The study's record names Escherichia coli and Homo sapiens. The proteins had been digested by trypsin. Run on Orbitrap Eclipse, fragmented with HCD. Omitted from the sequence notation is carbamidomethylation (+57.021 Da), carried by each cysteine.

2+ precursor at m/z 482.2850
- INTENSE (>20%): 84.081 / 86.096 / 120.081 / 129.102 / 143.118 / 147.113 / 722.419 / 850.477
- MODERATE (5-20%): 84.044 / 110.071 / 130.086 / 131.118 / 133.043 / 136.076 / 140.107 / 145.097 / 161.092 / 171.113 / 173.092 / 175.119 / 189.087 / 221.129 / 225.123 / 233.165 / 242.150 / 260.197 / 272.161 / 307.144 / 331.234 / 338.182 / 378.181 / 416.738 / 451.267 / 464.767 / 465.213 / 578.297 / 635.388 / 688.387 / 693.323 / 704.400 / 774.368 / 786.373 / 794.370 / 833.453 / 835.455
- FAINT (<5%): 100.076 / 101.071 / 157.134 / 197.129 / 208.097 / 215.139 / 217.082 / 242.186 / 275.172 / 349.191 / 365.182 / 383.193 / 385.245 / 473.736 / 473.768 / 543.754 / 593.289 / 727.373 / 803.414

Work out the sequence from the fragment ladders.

In neutral form, the 2+ precursor at m/z 482.2850 has a mass of 962.555 Da.

y ions read from the C-terminal end; the starting point is water plus a proton (19.018):
y1 175.119: +156.101 = R
y2 338.182: +163.063 = Y
y3 451.267: +113.085 = L/I
y? 635.388: +184.121 = a gap that fits A + L/I (order open)
y? 722.419: +87.031 = S
y? 850.477: +128.058 = Q
Remaining mass between the last y ion and MH+: 113.09 = L/I

So far the sequence reads LQS[184.121 Da]LYR, with masses in place of the unread parts. L is written for L/I.

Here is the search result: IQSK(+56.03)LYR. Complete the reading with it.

The gap of 184.121 is K(+56.03), calculated 184.121.
Its calculated mass is 962.555 Da, and the precursor gives 962.555.

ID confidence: 0.90
Interpreted peaks:
imm. Q-NH3	84.044
imm. L/I	86.096
imm. Q	101.071
imm. Y	136.076
y1	175.119
b2-NH3	225.123
b2	242.150
y2	338.182
int SK(+56.03)L	385.245
y6-H2O++	416.738
y3	451.267
p-NH3++	473.768
y4	635.388
y5	722.419
y6-NH3	833.453
y6	850.477